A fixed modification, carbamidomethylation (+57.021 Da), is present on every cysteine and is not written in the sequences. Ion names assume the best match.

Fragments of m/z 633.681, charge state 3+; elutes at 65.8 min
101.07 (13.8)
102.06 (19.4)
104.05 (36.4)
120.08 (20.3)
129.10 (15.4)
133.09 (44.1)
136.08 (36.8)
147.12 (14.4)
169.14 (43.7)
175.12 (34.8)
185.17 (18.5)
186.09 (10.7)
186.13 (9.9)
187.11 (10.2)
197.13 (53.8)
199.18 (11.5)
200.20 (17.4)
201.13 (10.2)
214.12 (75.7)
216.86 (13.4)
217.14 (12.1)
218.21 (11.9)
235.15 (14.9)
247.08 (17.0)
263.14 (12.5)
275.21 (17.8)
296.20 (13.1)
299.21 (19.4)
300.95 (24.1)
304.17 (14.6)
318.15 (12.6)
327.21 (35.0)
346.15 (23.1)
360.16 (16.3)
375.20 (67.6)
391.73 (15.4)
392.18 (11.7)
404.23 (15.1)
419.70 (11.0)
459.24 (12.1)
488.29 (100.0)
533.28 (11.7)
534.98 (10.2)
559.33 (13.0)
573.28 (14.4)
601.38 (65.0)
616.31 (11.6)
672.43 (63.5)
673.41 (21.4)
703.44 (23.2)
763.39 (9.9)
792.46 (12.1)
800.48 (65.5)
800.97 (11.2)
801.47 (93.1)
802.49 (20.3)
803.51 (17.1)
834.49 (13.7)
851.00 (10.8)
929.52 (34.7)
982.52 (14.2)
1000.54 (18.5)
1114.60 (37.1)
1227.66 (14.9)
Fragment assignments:
175.12  y1 +R
304.17  y2 +E
375.20  y3 +A
488.29  y4 +I
601.38  y5 +I
800.48  y7 +QA
929.52  y8 +E
1114.60  y10 +NA
214.12  b3 +GGV
327.21  b4 +I
573.28  b6 +MD
391.73  y7-18^2
186.13  a3
299.21  a4
186.09  internal NA
247.08  internal MD
346.15  internal MDV
360.16  internal IMD
459.24  internal VIMD
101.07  immonium Q
102.06  immonium E
104.05  immonium M
Possible identities:
#1 GGVIMDVINAEQAIIAER 99%
Calculated monoisotopic mass: 1897.9931 Da
Intensity explained: 46%
Bonds covered: 11 of 17
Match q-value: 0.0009
Protein match: Pyridoxal 5'-phosphate synthase subunit PdxS (pdxS, A0A1D2KR74)
Residues: 20-37
Observed mass: 1898.021 Da
Residues whose order the peaks leave open: G1-V3, M5-D6, V7-I8, N9-A10, Q12-A13

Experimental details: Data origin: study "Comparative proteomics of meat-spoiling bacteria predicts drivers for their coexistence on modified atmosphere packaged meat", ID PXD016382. Sample details: material: bacterial cells; medium: meat simulation medium; time: exponential growth phase. The sample was digested using trypsin. The instrument in this experiment was Q Exactive HF-X; ions were fragmented by HCD.